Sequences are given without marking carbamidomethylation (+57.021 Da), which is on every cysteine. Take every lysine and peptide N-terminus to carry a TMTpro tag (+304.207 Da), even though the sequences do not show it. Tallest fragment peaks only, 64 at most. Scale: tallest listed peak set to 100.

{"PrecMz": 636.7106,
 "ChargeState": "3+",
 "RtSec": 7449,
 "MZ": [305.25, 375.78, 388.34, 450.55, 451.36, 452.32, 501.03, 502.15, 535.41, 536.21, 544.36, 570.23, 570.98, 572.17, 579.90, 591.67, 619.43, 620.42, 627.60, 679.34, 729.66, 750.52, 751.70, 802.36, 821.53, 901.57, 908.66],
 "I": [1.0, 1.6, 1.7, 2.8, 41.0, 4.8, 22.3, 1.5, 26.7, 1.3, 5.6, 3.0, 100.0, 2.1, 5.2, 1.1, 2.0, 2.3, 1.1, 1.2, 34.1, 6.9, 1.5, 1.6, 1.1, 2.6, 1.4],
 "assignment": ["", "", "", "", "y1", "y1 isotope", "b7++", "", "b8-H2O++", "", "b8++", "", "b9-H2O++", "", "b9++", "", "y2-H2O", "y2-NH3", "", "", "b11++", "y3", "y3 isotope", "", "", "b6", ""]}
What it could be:
  DAPDVVVSAIWK, probability 0.99
Modifications: only the fixed ones; Monoisotopic mass: 1907.1013 Da; Precursor mass error: +4.5 ppm; Matched intensity: 92%; Taxon: Homo sapiens

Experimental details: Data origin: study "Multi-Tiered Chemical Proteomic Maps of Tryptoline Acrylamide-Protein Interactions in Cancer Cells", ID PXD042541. The sample was sourced from Homo sapiens. Human cancer cells treated with alkynylated stereoprobes; labelled proteins enriched and analysed by multiplexed chemoproteomic LC-MS/MS on Orbitrap Fusion/Eclipse. Experimental condition: strain: Ramos; material: cells. The proteins underwent trypsin digestion. Fragmented using CID. Fragment m/z values are accurate only to about 0.5.